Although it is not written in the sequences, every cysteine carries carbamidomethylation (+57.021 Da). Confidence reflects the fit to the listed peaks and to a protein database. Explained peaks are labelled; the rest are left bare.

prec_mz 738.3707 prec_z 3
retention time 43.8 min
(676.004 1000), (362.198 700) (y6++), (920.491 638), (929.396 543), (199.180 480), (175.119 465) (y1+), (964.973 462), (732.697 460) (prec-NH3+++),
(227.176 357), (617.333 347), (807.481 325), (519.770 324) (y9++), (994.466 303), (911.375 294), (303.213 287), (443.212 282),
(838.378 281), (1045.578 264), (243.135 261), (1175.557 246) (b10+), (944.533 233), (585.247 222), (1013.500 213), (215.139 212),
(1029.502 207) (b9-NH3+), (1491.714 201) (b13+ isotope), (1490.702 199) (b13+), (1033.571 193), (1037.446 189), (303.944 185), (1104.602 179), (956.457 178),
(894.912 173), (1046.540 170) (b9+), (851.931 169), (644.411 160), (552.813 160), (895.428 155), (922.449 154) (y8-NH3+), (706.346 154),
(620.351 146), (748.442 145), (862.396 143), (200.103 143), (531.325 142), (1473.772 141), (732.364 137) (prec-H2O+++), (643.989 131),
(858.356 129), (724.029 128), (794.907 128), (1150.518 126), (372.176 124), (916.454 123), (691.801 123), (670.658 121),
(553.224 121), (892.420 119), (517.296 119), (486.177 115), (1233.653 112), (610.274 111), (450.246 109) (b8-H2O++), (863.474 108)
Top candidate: RIGIFSENEEVTDRAYTGR
Posterior probability: 0.60
Precursor neutral mass: 2212.090 Da
Likely co-fragmented peptide: IEEALGDKAVFAGR/2 at m/z 738.40, with 243.14 (b2+) | 372.18 (b3+) | 443.21 (b4+) | 620.35 (y6+) | 748.44 (y7+) | 863.47 (y8+) | 920.49 (y9+) | 1233.65 (y12+)

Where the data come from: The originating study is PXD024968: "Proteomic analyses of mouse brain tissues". The analysed material came from Mus musculus. The study examines brain proteome changes in a creatine transporter (Slc6a8) knockout mouse model of creatine transporter deficiency and the effect of intranasal dodecyl creatine ester treatment. Label-free proteomics was done on cortex, hippocampus, cerebellum, brain stem and muscle from wild-type, vehicle-treated knockout and treated knockout mice (8 per group). This run set holds vehicle-treated knockout and wild-type mice. Peptides were generated by digestion with trypsin. The peptide ions were fragmented by HCD; the mass spectrometer was Q Exactive HF.